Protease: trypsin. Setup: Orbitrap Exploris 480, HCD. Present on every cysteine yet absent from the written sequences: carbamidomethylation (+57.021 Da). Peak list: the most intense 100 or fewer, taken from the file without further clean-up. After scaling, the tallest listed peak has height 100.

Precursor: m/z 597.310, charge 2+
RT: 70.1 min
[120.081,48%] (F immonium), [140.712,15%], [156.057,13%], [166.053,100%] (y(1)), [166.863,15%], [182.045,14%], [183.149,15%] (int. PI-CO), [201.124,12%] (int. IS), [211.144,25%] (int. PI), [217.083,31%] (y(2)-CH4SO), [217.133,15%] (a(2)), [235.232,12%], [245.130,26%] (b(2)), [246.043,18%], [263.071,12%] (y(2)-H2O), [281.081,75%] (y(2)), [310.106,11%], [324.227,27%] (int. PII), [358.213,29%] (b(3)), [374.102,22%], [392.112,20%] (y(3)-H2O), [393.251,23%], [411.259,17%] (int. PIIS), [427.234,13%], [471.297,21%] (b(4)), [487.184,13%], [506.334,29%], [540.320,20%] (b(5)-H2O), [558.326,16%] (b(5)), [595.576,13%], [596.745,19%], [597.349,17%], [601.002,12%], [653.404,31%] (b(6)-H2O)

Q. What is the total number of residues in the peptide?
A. Residue count: 10.

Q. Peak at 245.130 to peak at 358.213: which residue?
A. A residue mass of 113.084, that of leucine or isoleucine (L/I), matches the observed gap of 113.083.

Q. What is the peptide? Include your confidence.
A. FPIISILEDM(+15.99)
How sure: 99%
Runners-up: none

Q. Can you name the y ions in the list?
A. y1 and y2.

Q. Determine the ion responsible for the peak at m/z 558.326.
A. The ion at m/z 558.326 is b(5), corresponding to the first 5 residues (FPIIS), charge 1+.

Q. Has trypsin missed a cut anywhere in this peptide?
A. No site was missed.